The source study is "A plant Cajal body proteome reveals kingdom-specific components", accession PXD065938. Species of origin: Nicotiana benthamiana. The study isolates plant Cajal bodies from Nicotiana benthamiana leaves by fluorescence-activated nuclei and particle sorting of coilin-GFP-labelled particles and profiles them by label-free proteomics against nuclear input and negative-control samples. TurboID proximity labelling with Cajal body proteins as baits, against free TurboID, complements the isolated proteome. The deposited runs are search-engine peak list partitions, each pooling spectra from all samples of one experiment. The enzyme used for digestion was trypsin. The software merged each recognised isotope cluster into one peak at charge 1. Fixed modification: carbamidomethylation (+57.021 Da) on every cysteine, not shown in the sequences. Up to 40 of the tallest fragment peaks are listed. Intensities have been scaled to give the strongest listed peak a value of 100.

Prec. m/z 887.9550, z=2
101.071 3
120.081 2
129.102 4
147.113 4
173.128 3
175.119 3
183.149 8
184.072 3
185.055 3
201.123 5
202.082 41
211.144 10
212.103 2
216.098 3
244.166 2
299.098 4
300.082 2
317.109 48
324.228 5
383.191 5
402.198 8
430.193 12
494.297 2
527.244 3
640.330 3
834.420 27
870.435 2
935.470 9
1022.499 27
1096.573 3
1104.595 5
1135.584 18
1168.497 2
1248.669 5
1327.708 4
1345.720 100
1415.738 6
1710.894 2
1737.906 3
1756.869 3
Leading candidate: NSDIPIISTPSSTDLSK
Probability: 0.99
Also possible: none close
Modifications: none; Formula: C75H127N19O30; Monoisotopic mass: 1773.8996 Da; Bonds covered: 9 of 16; From protein: Uncharacterized protein isoform X1 (LOC107770417, A0A1S3XZE1); Position in protein: 1377-1393; Neutral mass: 1773.895 Da; Specificity: one end was not made by the enzyme
What each peak is: y1-H2O at 129.102 | y1 at 147.113 | internal IS-CO at 173.128 | internal IP-CO at 183.149 | b2-H2O at 184.072 | b2-NH3 at 185.055 | internal IS at 201.123 | b2 at 202.082 | internal IP at 211.144 | b3-H2O at 299.098 | b3-NH3 at 300.082 | b3 at 317.109 | internal IPI at 324.228 | a4 at 402.198 | b4 at 430.193 | b5 at 527.244 | b6 at 640.330 | y8 at 834.420 | y9 at 935.470 | y10 at 1022.499 | y11 at 1135.584 | y12 at 1248.669 | y13-H2O at 1327.708 | y13 at 1345.720